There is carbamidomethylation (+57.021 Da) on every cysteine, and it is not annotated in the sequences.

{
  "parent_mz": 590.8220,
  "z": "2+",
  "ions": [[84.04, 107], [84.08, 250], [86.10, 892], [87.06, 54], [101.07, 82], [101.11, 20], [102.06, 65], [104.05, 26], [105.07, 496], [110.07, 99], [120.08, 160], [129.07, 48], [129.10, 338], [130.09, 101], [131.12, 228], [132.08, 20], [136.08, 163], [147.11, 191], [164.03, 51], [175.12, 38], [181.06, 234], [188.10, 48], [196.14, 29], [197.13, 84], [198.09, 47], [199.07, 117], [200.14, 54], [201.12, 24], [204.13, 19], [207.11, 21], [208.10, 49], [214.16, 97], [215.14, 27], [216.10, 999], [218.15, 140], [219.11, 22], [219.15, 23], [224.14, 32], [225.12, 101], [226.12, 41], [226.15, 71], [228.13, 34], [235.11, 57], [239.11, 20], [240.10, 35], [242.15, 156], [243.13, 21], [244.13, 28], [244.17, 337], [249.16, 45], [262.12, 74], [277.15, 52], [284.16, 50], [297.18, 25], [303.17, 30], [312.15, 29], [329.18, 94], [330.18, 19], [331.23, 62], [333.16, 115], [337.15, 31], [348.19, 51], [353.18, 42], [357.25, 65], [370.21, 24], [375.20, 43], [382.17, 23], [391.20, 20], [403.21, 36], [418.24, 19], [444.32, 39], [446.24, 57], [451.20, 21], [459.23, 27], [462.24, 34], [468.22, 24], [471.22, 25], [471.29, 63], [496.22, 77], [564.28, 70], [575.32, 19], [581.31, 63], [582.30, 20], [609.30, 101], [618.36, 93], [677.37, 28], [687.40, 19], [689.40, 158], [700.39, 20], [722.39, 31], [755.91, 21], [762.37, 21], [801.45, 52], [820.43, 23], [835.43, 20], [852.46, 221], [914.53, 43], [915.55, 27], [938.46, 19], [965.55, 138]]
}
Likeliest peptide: SQIYAFNLPK
Reliability: 99%
Lower-ranked matches: none close
Elemental formula: C56H85N13O15
Calculated mass: 1179.6288 Da
Error: +0.5 ppm
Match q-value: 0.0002
Protein's organism: Aedes aegypti
Order not shown by the fragments: S1-Q2
Annotated peaks: {"b2+": 216.10, "imm. L/I": 86.10, "y1-H2O+": 129.10, "y2+": 244.17, "imm. K-NH3": 84.08, "y7+": 852.46, "y1+": 147.11, "imm. Y": 136.08, "imm. F": 120.08, "y6+": 689.40, "QI internal": 242.15, "y8+": 965.55, "b2-NH3+": 199.07, "AFN internal": 333.16, "imm. Q-NH3": 84.04, "y1-NH3+": 130.09, "QI-CO internal": 214.16, "b3+": 329.18, "y5+": 618.36, "imm. Q": 101.07, "YAFN internal": 496.22, "FN internal": 262.12, "y2-H2O+": 226.15, "y3+": 357.25, "y4+": 471.29, "AFNL internal": 446.24, "YA internal": 235.11, "imm. N": 87.06, "NL-CO internal": 200.14, "IY internal": 277.15, "IYA internal": 348.19, "a2+": 188.10, "b2-H2O+": 198.09, "IY-CO internal": 249.16, "FNL internal": 375.20, "NL internal": 228.13, "b3-NH3+": 312.15, "YAF internal": 382.17, "AF internal": 219.11, "YA-CO internal": 207.11, "imm. K": 101.11, "y7-NH3+": 835.43}

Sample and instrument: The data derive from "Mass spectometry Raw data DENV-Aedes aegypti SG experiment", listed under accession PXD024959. Organisms in this study: Aedes aegypti and Dengue virus. DENV2 virions grown in C6/36 cells, sucrose-gradient purified, incubated 1 h at 30 °C with or without salivary gland extract, re-purified, heat inactivated, precipitated, trypsin digested; LC-MS/MS on Orbitrap; Mascot/Scaffold search. The digest was prepared with trypsin.